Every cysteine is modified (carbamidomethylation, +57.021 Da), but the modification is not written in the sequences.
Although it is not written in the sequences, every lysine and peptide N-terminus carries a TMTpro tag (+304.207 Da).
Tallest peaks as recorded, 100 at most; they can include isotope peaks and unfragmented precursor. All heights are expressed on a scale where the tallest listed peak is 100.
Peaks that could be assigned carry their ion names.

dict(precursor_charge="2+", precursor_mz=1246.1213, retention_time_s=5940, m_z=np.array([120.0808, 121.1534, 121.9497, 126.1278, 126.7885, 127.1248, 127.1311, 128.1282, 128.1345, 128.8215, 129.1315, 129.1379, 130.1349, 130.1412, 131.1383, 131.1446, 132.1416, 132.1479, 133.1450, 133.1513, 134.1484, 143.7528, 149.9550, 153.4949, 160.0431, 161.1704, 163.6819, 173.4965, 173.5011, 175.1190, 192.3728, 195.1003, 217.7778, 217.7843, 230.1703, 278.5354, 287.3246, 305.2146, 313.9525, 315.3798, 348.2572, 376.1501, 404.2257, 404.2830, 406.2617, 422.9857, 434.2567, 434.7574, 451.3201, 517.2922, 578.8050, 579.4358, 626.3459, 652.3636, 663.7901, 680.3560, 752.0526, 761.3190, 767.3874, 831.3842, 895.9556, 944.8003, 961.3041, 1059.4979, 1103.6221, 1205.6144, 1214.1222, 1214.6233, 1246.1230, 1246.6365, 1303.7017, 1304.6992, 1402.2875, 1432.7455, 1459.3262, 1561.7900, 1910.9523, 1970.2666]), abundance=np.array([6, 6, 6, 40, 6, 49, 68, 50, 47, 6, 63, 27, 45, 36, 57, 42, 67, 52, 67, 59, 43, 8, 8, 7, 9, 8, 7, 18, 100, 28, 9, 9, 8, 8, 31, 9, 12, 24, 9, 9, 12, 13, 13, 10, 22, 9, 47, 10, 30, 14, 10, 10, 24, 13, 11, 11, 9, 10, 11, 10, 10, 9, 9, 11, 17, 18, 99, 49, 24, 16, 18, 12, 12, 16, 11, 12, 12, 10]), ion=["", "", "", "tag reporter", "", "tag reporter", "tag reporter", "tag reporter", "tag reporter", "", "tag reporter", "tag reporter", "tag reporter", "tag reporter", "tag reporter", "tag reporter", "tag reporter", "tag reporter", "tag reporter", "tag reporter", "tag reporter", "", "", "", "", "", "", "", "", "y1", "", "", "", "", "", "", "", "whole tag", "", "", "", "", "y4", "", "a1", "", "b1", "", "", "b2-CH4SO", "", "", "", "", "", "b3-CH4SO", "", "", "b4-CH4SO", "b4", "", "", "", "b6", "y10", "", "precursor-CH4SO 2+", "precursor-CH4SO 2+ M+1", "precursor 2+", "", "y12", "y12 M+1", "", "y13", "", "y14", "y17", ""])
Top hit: EM[+15.9949]YSVEEAEQLMTLISAAR (prob. 99%)
Mods: oxidation on M2
Precursor mass error: -1.1 ppm
Backbone bonds with an ion: 9 of 18
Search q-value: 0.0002
Observed mass: 2490.228 Da

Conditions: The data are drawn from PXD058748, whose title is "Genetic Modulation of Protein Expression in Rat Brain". The specimen is from Rattus norvegicus. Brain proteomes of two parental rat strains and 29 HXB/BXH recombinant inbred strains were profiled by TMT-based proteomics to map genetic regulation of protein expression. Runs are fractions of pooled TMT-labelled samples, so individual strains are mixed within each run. The sample: material: whole brain. The proteins were cleaved with trypsin. Run on Orbitrap Fusion, fragmented with HCD.